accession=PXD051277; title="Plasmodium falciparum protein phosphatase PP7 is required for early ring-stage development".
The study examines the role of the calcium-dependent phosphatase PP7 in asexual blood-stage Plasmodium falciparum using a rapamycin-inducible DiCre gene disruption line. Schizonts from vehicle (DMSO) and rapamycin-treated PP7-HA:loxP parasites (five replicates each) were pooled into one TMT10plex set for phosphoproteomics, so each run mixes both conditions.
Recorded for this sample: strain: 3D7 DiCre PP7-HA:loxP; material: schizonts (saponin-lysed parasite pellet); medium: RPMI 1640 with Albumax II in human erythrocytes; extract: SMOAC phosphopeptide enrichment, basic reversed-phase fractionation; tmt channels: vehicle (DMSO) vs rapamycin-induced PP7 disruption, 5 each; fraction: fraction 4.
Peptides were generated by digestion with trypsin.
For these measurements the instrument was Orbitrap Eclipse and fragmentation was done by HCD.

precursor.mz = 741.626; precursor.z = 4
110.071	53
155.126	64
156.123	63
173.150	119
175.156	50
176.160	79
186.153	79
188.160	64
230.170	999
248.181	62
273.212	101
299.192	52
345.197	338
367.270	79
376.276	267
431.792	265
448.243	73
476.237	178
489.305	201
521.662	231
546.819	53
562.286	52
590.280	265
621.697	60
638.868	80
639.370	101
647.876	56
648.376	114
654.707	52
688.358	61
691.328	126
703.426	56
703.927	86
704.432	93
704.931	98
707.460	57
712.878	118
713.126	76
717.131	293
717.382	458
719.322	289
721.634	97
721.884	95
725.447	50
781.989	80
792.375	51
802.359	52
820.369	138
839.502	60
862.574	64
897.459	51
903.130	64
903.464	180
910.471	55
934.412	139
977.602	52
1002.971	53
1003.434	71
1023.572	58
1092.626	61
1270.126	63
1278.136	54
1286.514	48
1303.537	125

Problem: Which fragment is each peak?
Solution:
* 376.276 = y1 +K(+229.16)
* 367.270 = y2++ +K(+229.16)
* 862.574 = y3 +E
* 431.792 = y3++
* 977.602 = y4 +D
* 489.305 = y4++
* 1092.626 = y5 +D
* 546.819 = y5++
* 725.447 = y6++ +K(+229.16)
* 781.989 = y7++ +I
* 521.662 = y7+++
* 839.502 = y8++ +D
* 621.697 = y10+++ +NA
* 345.197 = b1 +(+229.16)-D
* 476.237 = b2 +M
* 590.280 = b3 +N
* 719.322 = b4 +E
* 820.369 = b5 +T
* 934.412 = b6 +N
* 1023.572 = y12-H3PO4++
* 802.359 = b5-H2O
* 1003.434 = b7-H3PO4
* 1303.537 = b10-H3PO4
* 448.243 = a2
* 562.286 = a3
* 691.328 = a4
* 792.375 = a5
* 717.131 = precursor-H3PO4++++
* 230.170 = tag ion
* 717.382 = precursor-H3PO4++++ M+1

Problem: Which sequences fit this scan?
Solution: (+229.16)-DMNETNS(+79.97)NADIK(+229.16)DDEK(+229.16)K(+229.16)
Match confidence: 99%

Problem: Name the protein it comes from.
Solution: Uncharacterized protein (PF3D7_0529400.1, A0A143ZXE1), residues 1548 to 1564 (not unique: other genes encoding it, 1).

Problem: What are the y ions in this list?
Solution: y1, y2, y3, y4, y5, y6, y7, y8 and y10.

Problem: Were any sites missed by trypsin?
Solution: 2 in total, after K12 and K16.

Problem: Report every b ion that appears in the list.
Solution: b1, b2, b3, b4, b5 and b6.